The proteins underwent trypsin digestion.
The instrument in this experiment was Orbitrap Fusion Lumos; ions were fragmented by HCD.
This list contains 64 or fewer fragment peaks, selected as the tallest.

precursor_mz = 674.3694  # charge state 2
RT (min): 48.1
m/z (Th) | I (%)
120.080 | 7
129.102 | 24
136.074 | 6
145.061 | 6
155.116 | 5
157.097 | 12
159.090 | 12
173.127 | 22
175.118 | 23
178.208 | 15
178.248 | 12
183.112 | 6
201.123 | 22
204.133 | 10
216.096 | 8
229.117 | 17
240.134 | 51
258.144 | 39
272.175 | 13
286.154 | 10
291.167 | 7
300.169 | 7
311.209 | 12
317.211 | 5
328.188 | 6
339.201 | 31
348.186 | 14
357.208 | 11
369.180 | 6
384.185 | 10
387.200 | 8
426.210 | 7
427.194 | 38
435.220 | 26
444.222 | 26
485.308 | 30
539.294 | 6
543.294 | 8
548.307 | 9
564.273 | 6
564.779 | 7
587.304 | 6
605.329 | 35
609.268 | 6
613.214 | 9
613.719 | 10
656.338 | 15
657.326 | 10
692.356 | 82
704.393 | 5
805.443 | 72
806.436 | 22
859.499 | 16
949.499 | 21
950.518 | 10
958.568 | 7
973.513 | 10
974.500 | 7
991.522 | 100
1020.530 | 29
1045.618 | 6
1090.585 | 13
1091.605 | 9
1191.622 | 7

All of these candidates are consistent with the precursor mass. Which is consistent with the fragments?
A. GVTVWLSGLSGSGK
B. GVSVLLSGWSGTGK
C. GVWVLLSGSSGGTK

A, peptide GVTVWLSGLSGSGK. Matched b and y ions: 15 for A, 3 for B and 2 for C.

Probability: 0.99
Matched peaks:
a2 129.102
internal-SG 145.061
b2 157.097
imm W 159.090
internal-VT-CO 173.127
internal-VT-H2O 183.112
internal-VT 201.123
y2 204.133
b3-H2O 240.134
b3 258.144
internal-WL-CO 272.175
internal-VW 286.154
y3 291.167
internal-WL 300.169
b4-H2O 339.201
y4 348.186
b4 357.208
internal-TVW 387.200
y5 435.220
internal-WLSG 444.222
b5 543.294
y6 548.307
y7-H2O 587.304
y7 605.329
y8 692.356
y9 805.443
y10-H2O 973.513
y10-NH3 974.500
y10 991.522
y11 1090.585
y12 1191.622